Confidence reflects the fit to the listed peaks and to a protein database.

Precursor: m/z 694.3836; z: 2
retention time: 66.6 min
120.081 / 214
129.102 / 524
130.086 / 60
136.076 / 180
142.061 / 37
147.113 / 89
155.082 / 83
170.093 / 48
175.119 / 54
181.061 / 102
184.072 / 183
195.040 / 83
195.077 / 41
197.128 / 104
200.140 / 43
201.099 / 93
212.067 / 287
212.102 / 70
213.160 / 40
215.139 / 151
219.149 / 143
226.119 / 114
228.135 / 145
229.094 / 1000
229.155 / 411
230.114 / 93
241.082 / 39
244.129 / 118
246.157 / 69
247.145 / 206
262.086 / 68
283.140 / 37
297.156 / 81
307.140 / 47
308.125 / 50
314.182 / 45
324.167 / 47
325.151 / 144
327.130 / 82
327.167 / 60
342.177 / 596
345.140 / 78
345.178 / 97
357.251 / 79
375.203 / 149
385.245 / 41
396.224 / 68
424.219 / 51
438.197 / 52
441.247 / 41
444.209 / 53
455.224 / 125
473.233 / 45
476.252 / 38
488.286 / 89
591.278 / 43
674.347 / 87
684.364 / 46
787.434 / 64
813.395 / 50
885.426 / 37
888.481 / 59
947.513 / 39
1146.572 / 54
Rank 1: NNLVFVQTDKPI (leaning, 80%)
Precursor neutral mass: 1386.753 Da
Labelled peaks:
120.081 / 214 [immonium F]
129.102 / 524 [?]
130.086 / 60 [?]
136.076 / 180 [?]
142.061 / 37 [?]
147.113 / 89 [?]
155.082 / 83 [?]
170.093 / 48 [?]
175.119 / 54 [?]
181.061 / 102 [?]
184.072 / 183 [?]
195.040 / 83 [?]
195.077 / 41 [?]
197.128 / 104 [?]
200.140 / 43 [int. NL-CO]
201.099 / 93 [a2]
212.067 / 287 [b2-NH3]
212.102 / 70 [int. QT-H2O]
213.160 / 40 [int. LV]
215.139 / 151 [?]
219.149 / 143 [int. VF-CO]
226.119 / 114 [?]
228.135 / 145 [int. NL]
229.094 / 1000 [b2]
229.155 / 411 [y2]
230.114 / 93 [int. QT]
241.082 / 39 [?]
244.129 / 118 [int. DK]
246.157 / 69 [?]
247.145 / 206 [int. VF]
262.086 / 68 [?]
283.140 / 37 [?]
297.156 / 81 [?]
307.140 / 47 [?]
308.125 / 50 [?]
314.182 / 45 [a3]
324.167 / 47 [b3-H2O]
325.151 / 144 [b3-NH3]
327.130 / 82 [int. QTD-H2O]
327.167 / 60 [int. TDK-H2O]
342.177 / 596 [b3]
345.140 / 78 [int. QTD]
345.178 / 97 [int. TDK]
357.251 / 79 [y3]
375.203 / 149 [int. FVQ]
385.245 / 41 [?]
396.224 / 68 [?]
424.219 / 51 [b4-NH3]
438.197 / 52 [?]
441.247 / 41 [b4]
444.209 / 53 [int. VQTD]
455.224 / 125 [?]
473.233 / 45 [int. QTDK]
476.252 / 38 [int. FVQT]
488.286 / 89 [?]
591.278 / 43 [?]
674.347 / 87 [?]
684.364 / 46 [y6-NH3]
787.434 / 64 [?]
813.395 / 50 [?]
885.426 / 37 [?]
888.481 / 59 [?]
947.513 / 39 [y8]
1146.572 / 54 [?]

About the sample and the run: The digesting enzyme was trypsin. Instrument: Q Exactive; fragmentation: HCD.